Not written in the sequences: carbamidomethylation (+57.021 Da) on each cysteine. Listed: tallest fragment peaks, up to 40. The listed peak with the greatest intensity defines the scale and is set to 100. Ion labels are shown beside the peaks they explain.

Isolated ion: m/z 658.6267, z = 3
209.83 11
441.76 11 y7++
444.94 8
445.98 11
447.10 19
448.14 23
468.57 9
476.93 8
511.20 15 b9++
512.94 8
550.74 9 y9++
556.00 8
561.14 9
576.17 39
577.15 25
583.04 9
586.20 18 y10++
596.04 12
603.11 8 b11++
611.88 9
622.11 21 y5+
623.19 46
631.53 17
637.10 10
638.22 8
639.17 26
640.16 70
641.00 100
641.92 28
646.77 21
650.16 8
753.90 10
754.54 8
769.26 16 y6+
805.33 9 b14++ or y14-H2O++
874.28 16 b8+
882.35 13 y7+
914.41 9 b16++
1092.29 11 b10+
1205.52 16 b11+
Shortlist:
- ADCLDDLAFAIM(ox)QEMSK [fair, 80%]
- ADCLDDLAFAIMQEM(ox)SK [speculative, 5%]
Observed mass: 1972.858 Da

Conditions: Cleavage enzyme: trypsin. MS2 fragmentation method: CID. Expect fragment mass errors of up to 0.5 m/z.